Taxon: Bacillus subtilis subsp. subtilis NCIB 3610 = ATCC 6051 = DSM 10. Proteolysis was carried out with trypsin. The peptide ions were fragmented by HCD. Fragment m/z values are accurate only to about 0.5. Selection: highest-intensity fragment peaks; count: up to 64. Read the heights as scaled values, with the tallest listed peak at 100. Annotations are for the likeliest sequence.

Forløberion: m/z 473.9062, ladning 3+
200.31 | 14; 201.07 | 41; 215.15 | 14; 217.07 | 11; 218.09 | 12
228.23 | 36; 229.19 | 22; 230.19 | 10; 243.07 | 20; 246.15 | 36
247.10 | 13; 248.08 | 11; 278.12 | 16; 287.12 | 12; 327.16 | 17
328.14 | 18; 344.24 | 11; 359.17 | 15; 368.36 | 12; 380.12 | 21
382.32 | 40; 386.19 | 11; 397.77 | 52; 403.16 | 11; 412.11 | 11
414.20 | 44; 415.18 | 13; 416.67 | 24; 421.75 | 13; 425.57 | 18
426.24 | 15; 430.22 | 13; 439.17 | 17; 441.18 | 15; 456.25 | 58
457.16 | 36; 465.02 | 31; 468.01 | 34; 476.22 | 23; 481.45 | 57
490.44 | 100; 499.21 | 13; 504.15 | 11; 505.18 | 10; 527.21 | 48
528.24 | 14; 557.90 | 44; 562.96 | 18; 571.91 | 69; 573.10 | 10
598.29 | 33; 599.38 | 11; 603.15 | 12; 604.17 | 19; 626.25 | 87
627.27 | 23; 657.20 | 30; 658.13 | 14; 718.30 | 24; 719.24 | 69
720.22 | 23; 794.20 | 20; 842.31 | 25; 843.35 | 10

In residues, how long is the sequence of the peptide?
Number of residues: 11.

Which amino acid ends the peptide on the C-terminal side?
K, lysine.

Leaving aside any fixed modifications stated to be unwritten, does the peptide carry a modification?
No, nothing to report.

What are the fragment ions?
278.12: y2 +MK, 441.18: y3 +Y, 657.20: y5 +SE, 794.20: y6 +H, 397.77: y6 2+, 414.20: b3 +RQE, 527.21: b4 +L, 626.25: b5 +V, 382.32: b6 2+ +H, 490.44: b8 2+ +SE, 571.91: b9 2+ +Y, 386.19: a3, 425.57: b7 2+ or b10 3+, 468.01: prec-H2O 3+, 415.18: b3 M+1, 528.24: b4 M+1, 627.27: b5 M+1, 658.13: y5 M+1

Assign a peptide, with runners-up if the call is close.
RQELVHSEYMK
Est. probability: 99%

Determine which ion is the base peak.
m/z 490.44 is labelled b8 2+, which refers to the first 8 residues (RQELVHSE), charge 2+.